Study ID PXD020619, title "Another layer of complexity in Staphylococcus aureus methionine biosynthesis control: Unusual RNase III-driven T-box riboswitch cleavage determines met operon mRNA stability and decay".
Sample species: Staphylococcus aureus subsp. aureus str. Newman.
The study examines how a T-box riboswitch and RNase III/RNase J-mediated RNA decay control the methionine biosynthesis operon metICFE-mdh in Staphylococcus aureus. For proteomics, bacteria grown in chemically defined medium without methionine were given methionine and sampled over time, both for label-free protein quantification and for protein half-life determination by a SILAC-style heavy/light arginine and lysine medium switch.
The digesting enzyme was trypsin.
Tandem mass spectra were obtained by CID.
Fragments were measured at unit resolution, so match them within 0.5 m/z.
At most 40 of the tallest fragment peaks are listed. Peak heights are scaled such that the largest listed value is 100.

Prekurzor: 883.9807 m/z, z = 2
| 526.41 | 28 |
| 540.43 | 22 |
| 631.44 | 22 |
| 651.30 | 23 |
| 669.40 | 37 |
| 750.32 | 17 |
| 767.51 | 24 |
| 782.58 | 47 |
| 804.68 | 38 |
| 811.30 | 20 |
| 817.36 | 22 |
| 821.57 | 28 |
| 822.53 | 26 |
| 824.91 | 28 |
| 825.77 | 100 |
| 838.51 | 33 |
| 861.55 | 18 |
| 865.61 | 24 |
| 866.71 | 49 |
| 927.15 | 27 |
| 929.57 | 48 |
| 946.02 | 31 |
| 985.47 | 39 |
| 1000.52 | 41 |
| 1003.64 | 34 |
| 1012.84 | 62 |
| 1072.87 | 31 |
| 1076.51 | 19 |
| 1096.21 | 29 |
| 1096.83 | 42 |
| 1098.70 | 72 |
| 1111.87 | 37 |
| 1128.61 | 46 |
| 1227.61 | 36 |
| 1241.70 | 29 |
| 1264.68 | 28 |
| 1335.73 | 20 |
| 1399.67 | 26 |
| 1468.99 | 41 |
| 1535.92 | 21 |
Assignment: NAINLLQAFLEGDK[Label:13C(6)15N(2)]NV [99%]
Mods: a heavy SILAC label on K14
Mass error: +0.8 ppm
Bonds covered: 11 of 15
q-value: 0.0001
From protein: dITP/XTP pyrophosphatase (NWMN_1064, A0A0H3K7L3)
Protein's organism: Staphylococcus aureus
Neutral mass: 1765.947 Da
Order not fixed by the main ion series: N1-I3, N4-L5, G12-D13
Peak assignments: 526.41: b5; 540.43: y5; 651.30: y6-H2O; 669.40: y6; 750.32: b7-NH3; 767.51: b7; 782.58: y7; 821.57: b8-NH3; 825.77: b15++; 838.51: b8; 929.57: y8; 985.47: b9; 1000.52: y9; 1098.70: b10; 1128.61: y10; 1227.61: b11; 1241.70: y11; 1399.67: b13; 1468.99: y13; 1535.92: b14